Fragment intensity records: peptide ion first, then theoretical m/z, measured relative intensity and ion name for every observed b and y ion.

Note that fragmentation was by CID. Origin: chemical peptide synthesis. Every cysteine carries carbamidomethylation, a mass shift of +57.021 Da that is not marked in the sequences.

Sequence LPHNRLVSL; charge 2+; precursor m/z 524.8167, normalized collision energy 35
211.144(1) "b2"
219.134(3) "y2"
294.197(1) "y5(2+)"
318.202(1) "y3"
348.203(1) "b3"
351.219(1) "y6(2+)"
366.219(2) "b6(2+)"
415.753(14) "b7(2+)"
419.748(100) "y7(2+)"
459.269(12) "b8(2+)"
462.246(1) "b4"
468.275(17) "y8(2+)"
587.388(1) "y5"
618.347(1) "b5"
701.430(4) "y6"
731.431(1) "b6"
830.500(3) "b7"
838.489(4) "y7"
917.532(1) "b8"
935.542(1) "y8"

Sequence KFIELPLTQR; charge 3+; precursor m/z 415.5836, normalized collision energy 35
152.092(1) "y2(2+)"
175.119(1) "y1"
195.131(1) "b3(2+)"
202.616(2) "y3(2+)"
259.158(1) "y4(2+)"
259.652(1) "b4(2+)"
276.171(1) "b2"
303.178(4) "y2"
307.685(100) "y5(2+)"
316.194(5) "b5(2+)"
364.721(22) "b6(2+)"
389.255(1) "b3"
404.225(42) "y3"
421.263(3) "b7(2+)"
428.748(1) "y7(2+)"
471.787(5) "b8(2+)"
485.290(1) "y8(2+)"
517.309(11) "y4"
518.297(26) "b4"
535.816(1) "b9(2+)"
558.824(1) "y9(2+)"
614.362(17) "y5"
631.381(64) "b5"
727.446(1) "y6"
728.434(2) "b6"
841.518(1) "b7"
856.489(1) "y7"
942.566(1) "b8"

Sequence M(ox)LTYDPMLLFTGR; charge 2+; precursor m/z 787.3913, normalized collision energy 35
232.140(1) "y2"
261.127(20) "b2"
333.188(12) "y3"
362.174(15) "b3"
419.236(1) "y7(2+)"
467.763(1) "y8(2+)"
480.257(58) "y4"
525.238(5) "b4"
525.276(5) "y9(2+)"
593.341(32) "y5"
640.265(47) "b5"
657.332(3) "y11(2+)"
706.425(10) "y6"
713.874(1) "y12(2+)"
737.317(1) "b6"
837.465(2) "y7"
868.358(5) "b7"
934.518(100) "y8"
981.442(19) "b8"
1049.545(56) "y9"
1094.526(34) "b9"
1212.608(61) "y10"
1241.594(11) "b10"
1313.656(52) "y11"
1342.642(4) "b11"
1399.664(1) "b12"
1426.740(2) "y12"

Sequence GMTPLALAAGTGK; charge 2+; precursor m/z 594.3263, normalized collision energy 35
189.069(2) "b2"
204.134(1) "y2"
290.117(18) "b3"
305.182(4) "y3"
309.184(2) "y7(2+)"
362.203(10) "y4"
387.170(1) "b4"
401.245(1) "y9(2+)"
433.241(8) "y5"
449.771(31) "y10(2+)"
500.254(28) "b5"
500.295(28) "y11(2+)"
504.278(100) "y6"
571.291(16) "b6"
617.362(11) "y7"
684.375(11) "b7"
688.399(10) "y8"
755.412(8) "b8"
801.483(2) "y9"
826.449(9) "b9"
883.471(2) "b10"
898.536(50) "y10"
984.518(6) "b11"
999.583(7) "y11"
1041.540(13) "b12"
1130.624(1) "y12"

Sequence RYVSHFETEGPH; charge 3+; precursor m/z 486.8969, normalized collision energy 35
155.579(1) "y3(2+)"
156.077(14) "y1"
253.130(5) "y2"
253.640(1) "b4(2+)"
270.624(1) "y5(2+)"
310.151(21) "y3"
320.172(2) "b2"
322.169(83) "b5(2+)"
335.146(1) "y6(2+)"
395.703(33) "b6(2+)"
408.680(10) "y7(2+)"
419.240(11) "b3"
439.194(7) "y4"
460.225(55) "b7(2+)"
477.209(5) "y8(2+)"
506.272(42) "b4"
510.749(17) "b8(2+)"
520.725(2) "y9(2+)"
540.241(61) "y5"
570.259(2) "y10(2+)"
575.270(30) "b9(2+)"
603.781(38) "b10(2+)"
643.331(100) "b5"
652.307(51) "b11(2+)"
669.284(58) "y6"
790.399(5) "b6"
816.352(49) "y7"
919.442(5) "b7"
953.411(1) "y8"
1020.490(1) "b8"
1040.443(1) "y9"
1139.512(1) "y10"
1149.532(1) "b9"
1206.554(1) "b10"
1303.607(1) "b11"

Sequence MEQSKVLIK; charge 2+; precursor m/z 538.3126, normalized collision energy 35
260.197(17) "y2"
261.090(36) "b2"
300.726(1) "y5(2+)"
344.242(2) "y6(2+)"
352.176(1) "b6(2+)"
373.281(20) "y3"
389.149(15) "b3"
408.271(26) "y7(2+)"
408.718(10) "b7(2+)"
465.260(2) "b8(2+)"
472.349(52) "y4"
472.792(52) "y8(2+)"
476.181(8) "b4"
600.444(19) "y5"
604.276(8) "b5"
687.476(70) "y6"
703.344(20) "b6"
815.535(100) "y7"
816.428(71) "b7"
929.512(73) "b8"
944.578(24) "y8"

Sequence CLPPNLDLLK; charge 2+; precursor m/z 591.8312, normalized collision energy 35
260.197(1) "y2"
274.122(24) "b2"
301.200(1) "y5(2+)"
371.175(1) "b3"
373.281(1) "y3"
406.747(1) "y7(2+)"
455.274(57) "y8(2+)"
468.228(1) "b4"
488.308(1) "y4"
511.816(1) "y9(2+)"
582.270(3) "b5"
601.392(1) "y5"
695.354(1) "b6"
715.435(1) "y6"
810.381(1) "b7"
812.488(3) "y7"
909.540(100) "y8"
923.466(1) "b8"
1022.624(1) "y9"
1036.550(1) "b9"

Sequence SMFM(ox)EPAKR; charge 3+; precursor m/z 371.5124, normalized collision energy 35
152.111(1) "y2(2+)"
175.119(1) "y1"
187.629(1) "y3(2+)"
219.080(7) "b2"
236.156(1) "y4(2+)"
300.677(1) "y5(2+)"
303.214(1) "y2"
374.195(1) "y6(2+)"
374.251(1) "y3"
447.729(100) "y7(2+)"
469.709(1) "b8(2+)"
471.304(1) "y4"
513.184(3) "b4"
513.249(3) "y8(2+)"
600.346(1) "y5"
642.226(1) "b5"
938.411(1) "b8"

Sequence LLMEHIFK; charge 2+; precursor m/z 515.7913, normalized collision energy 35
147.113(1) "y1"
227.175(17) "b2"
272.666(1) "y4(2+)"
294.181(7) "y2"
312.662(1) "b5(2+)"
358.216(2) "b3"
369.204(1) "b6(2+)"
402.707(22) "y6(2+)"
407.265(4) "y3"
442.739(1) "b7(2+)"
459.249(21) "y7(2+)"
487.258(3) "b4"
544.324(8) "y4"
624.317(3) "b5"
673.367(16) "y5"
737.401(9) "b6"
804.407(100) "y6"
884.470(9) "b7"
917.491(6) "y7"

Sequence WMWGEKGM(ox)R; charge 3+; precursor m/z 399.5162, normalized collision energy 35
161.581(1) "y2(2+)"
175.119(1) "y1"
190.092(1) "y3(2+)"
254.139(3) "y4(2+)"
318.127(14) "b2"
322.154(2) "y2"
347.171(71) "y6(2+)"
379.176(14) "y3"
409.686(1) "b6(2+)"
438.197(1) "b7(2+)"
440.211(100) "y7(2+)"
504.206(2) "b3"
505.731(43) "y8(2+)"
511.715(3) "b8(2+)"
561.228(1) "b4"
636.313(1) "y5"
690.270(1) "b5"
693.335(1) "y6"
818.365(1) "b6"
875.387(1) "b7"
879.414(1) "y7"

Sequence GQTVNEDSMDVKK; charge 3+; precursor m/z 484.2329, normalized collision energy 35
147.113(1) "y1"
186.087(13) "b2"
187.642(1) "y3(2+)"
245.155(1) "y4(2+)"
275.208(1) "y2"
287.135(3) "b3"
310.675(1) "y5(2+)"
354.191(13) "y6(2+)"
374.276(2) "y3"
386.203(1) "b4"
411.705(3) "y7(2+)"
476.226(3) "y8(2+)"
489.303(2) "y4"
533.248(16) "y9(2+)"
582.782(39) "y10(2+)"
620.344(3) "y5"
629.289(1) "b6"
633.306(100) "y11(2+)"
652.793(2) "b12(2+)"
697.335(1) "y12(2+)"
707.376(1) "y6"
744.316(1) "b7"
822.403(1) "y7"
831.348(1) "b8"
951.445(1) "y8"
1065.488(1) "y9"
1077.415(1) "b10"
1164.557(1) "y10"
1176.484(1) "b11"